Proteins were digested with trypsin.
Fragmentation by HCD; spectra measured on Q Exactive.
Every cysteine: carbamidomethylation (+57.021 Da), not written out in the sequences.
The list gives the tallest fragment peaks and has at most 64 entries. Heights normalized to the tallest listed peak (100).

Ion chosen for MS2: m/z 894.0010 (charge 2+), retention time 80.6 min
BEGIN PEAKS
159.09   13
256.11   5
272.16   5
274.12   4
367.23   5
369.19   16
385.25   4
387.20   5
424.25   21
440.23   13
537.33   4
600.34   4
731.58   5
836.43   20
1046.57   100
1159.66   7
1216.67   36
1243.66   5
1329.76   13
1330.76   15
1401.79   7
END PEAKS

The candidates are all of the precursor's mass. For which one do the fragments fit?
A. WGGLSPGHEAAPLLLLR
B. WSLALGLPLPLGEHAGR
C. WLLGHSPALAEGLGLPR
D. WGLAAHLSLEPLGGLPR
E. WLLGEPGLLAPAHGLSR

B, i.e. WSLALGLPLPLGEHAGR. Ion matches (b and y): 0 for A, 8 for B, 1 for C, 1 for D and 0 for E.

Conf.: 99%
Peaks accounted for: 159.09 (immonium W) | 256.11 (b2-H2O) | 272.16 (SLA internal) | 274.12 (b2) | 369.19 (b3-H2O) | 385.25 (SLAL internal) | 387.20 (b3) | 440.23 (y4) | 836.43 (y8) | 1046.57 (y10) | 1159.66 (y11) | 1216.67 (y12) | 1329.76 (y13) | 1330.76 (y13 M+1)